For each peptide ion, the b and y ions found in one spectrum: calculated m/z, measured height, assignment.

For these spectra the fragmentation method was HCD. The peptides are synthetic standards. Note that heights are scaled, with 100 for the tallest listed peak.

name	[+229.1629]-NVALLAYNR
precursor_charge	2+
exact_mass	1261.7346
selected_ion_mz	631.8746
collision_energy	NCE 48
#ProductMz|RelativeIntensity|annotation
175.119|52|y1
289.162|13|y2
344.213|71|b1
443.282|59|b2
452.225|5|y3
514.319|100|b3
523.262|8|y4
627.403|64|b4
636.346|6|y5
740.487|16|b5
749.430|2|y6
811.524|5|b6
820.468|4|y7
919.536|3|y8

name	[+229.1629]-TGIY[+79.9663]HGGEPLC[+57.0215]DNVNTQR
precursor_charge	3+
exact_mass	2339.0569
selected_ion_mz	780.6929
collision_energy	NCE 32
#ProductMz|RelativeIntensity|annotation
175.119|12|y1
303.178|5|y2
331.218|4|b1
404.225|4|y3
441.210|22|b5++
469.720|26|b6++
498.231|27|b7++
501.323|6|b3
518.268|12|y4
562.752|100|b8++
608.791|43|y10++
611.279|23|b9++
617.337|6|y5
667.821|11|b10++
731.379|22|y6
744.353|15|b4
805.350|8|b12++
846.406|17|y7
862.371|7|b13++
881.412|7|b5
911.905|4|b14++
995.455|4|b7
1006.437|31|y8
1119.521|9|y9
1124.498|19|b8
1216.574|47|y10
1345.616|3|y11
1402.638|8|y12
1459.659|6|y13

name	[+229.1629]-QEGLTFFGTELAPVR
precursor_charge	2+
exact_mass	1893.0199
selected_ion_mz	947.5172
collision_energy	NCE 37
#ProductMz|RelativeIntensity|annotation
175.119|91|y1
274.187|5|y2
358.229|93|b1
371.240|51|y3
442.277|29|y4
487.271|68|b2
544.293|53|b3
555.361|53|y5
657.377|54|b4
684.404|27|y6
758.425|59|b5
785.452|7|y7
842.473|34|y8
905.493|100|b6
1052.561|28|b7
1109.583|17|b8
1136.610|31|y10
1210.631|11|b9
1237.658|48|y11
1339.673|35|b10
1350.742|12|y12
1407.763|55|y13
1452.757|20|b11
1523.794|19|b12
1536.806|45|y14
1719.916|14|b14

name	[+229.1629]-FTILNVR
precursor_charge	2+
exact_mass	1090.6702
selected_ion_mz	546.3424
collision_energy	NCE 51
#ProductMz|RelativeIntensity|annotation
175.119|71|y1
274.187|12|y2
377.239|51|b1
388.230|8|y3
478.286|100|b2
501.314|6|y4
591.370|40|b3
614.398|3|y5
704.454|9|b4
715.446|5|y6
818.497|2|b5

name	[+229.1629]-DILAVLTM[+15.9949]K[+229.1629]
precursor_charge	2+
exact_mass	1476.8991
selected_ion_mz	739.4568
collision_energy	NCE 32
#ProductMz|RelativeIntensity|annotation
345.197|72|b1
376.276|27|y1
458.281|76|b2
523.311|18|y2
571.365|84|b3
624.359|40|y3
642.402|95|b4
737.443|51|y4
741.471|100|b5
836.511|32|y5
854.555|57|b6
907.548|42|y6
955.603|26|b7
1020.632|38|y7
1102.638|4|b8
1133.717|18|y8

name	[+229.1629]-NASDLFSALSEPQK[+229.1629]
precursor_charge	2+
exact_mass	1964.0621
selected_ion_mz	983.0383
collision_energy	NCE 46
#ProductMz|RelativeIntensity|annotation
344.213|49|b1
376.276|31|y1
415.250|20|b2
502.282|12|b3
504.334|7|y2
601.387|26|y3
617.309|100|b4
730.393|22|b5
817.462|1|y5
877.462|9|b6
964.494|6|b7
1035.531|3|b8

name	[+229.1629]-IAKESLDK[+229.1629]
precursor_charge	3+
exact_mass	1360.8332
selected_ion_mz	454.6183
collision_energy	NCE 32
#ProductMz|RelativeIntensity|annotation
302.697|4|y3++
336.218|25|b4++
343.254|12|b1
376.276|74|y1
379.734|21|b5++
414.291|27|b2
436.276|10|b6++
491.303|100|y2
493.790|10|b7++
542.386|24|b3
604.387|25|y3
671.429|10|b4
691.419|28|y4

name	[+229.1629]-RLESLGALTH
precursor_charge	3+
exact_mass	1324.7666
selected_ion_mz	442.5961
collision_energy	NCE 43
#ProductMz|RelativeIntensity|annotation
156.077|100|y1
193.639|3|b1++
257.124|6|y2
314.703|5|b3++
358.219|10|b4++
386.271|4|b1
414.761|7|b5++
443.271|40|b6++
478.790|11|b7++
628.398|5|b3
715.430|4|b4
828.514|2|b5
885.536|27|b6
956.573|9|b7

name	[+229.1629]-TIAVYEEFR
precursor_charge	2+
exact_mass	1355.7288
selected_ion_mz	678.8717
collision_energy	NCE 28
#ProductMz|RelativeIntensity|annotation
175.119|23|y1
322.187|100|y2
331.218|23|b1
444.302|15|b2
451.230|20|y3
515.339|12|b3
580.273|2|y4
614.407|24|b4
743.336|5|y5
777.471|10|b5
842.404|4|y6
906.513|17|b6
913.441|9|y7
1026.526|10|y8
1035.556|38|b7
1182.624|6|b8

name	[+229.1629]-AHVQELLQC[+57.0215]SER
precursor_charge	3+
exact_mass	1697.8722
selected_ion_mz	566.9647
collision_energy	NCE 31
#ProductMz|RelativeIntensity|annotation
175.119|6|y1
219.637|6|b2++
269.171|4|b3++
301.207|5|b1
333.200|39|b4++
391.194|8|y3
396.687|3|y6++
397.722|100|b5++
438.266|41|b2
454.264|42|b6++
510.806|6|b7++
537.335|27|b3
551.224|23|y4
574.835|3|b8++
665.393|5|b4
679.283|46|y5
792.367|45|y6
794.436|8|b5
905.451|20|y7
907.520|6|b6
1020.604|3|b7
1034.494|24|y8
1162.552|5|y9